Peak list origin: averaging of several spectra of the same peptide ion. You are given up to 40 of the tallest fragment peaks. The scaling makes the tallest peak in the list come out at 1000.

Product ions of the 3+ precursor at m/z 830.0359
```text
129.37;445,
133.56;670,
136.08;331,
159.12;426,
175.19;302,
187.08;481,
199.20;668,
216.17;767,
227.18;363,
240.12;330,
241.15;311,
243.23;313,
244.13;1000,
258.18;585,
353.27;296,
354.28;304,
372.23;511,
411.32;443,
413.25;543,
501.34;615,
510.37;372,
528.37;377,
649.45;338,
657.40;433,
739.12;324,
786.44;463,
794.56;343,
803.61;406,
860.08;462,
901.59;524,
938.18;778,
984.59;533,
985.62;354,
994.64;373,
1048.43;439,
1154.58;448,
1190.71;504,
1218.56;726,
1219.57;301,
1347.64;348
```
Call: GWQEIGVIEEEGLM[+15.9949]DEEDHTR
Reliability: 99%
Elemental formula: C104H158N28O41S | Monoisotopic mass: 2487.0860 Da | Share of listed intensity explained: 58% | Backbone bonds with an ion: 16 of 20 | Order not fixed by the main ion series: G1-W2, G6-V7, G12-L13, H19-T20
Peaks accounted for: 244.13: b2 | 938.18: y16^2+ | 216.17: a2 | 1218.56: y10 | 501.34: b4 | 413.25: y3 | 901.59: y7 | 372.23: b3 | 786.44: y6 | 860.08: y14^2+ | 1048.43: y8 | 657.40: y5 | 159.12: imm(W) | 803.61: y13^2+ | 528.37: y4 | 994.64: y17^2+ | 1347.64: y11 | 794.56: b14^2+ | 739.12: y12^2+ | 354.28: b3-H2O | 175.19: y1 | 1219.57: y10 isotope

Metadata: Species: Zea mays. How were the ions fragmented? By HCD. Fragment tolerance: 0.5 m/z.